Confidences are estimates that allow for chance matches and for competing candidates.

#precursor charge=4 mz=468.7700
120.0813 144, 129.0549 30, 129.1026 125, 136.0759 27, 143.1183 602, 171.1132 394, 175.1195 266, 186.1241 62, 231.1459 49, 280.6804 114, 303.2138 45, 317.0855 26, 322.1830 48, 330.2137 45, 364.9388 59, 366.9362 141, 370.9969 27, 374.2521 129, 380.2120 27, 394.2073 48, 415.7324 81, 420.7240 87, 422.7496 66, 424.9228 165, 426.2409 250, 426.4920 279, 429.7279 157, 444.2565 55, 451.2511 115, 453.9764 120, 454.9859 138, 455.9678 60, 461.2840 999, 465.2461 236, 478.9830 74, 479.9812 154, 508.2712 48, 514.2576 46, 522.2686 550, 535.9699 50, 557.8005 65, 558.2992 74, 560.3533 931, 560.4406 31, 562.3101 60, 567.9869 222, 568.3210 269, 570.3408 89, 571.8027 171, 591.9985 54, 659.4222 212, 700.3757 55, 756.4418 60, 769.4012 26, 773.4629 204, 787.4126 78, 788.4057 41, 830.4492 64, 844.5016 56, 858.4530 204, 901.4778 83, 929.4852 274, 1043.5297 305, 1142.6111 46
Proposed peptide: VAPERLFGSAANVVSAKR, probability 99%
Formula: C82H138N26O24
Theoretical neutral mass: 1871.0377 Da
Error: +7.0 ppm
Intensity explained: 55%
Backbone bonds with an ion: 9 of 17
Protein: E3 SUMO-protein ligase ZBED1 (ZBED1, O96006)
Protein's organism: Homo sapiens
Precursor neutral mass: 1871.051 Da
Annotated peaks:
461.28 y4
560.35 y5
143.12 a2
171.11 b2
426.49 y16++++ 13C
568.32 y16+++ 13C
175.12 y1
426.24 y16++++
567.99 y16+++
659.42 y6
773.46 y7
120.08 immonium F
374.25 y3
280.68 y5++
756.44 y7-NH3
844.50 y8
700.38 int PERLFG
444.26 y4-NH3
231.15 y4++
330.21 y6++
303.21 y2

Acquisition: The sample comes from Homo sapiens. Digestion enzyme: trypsin. Fragmentation used: HCD.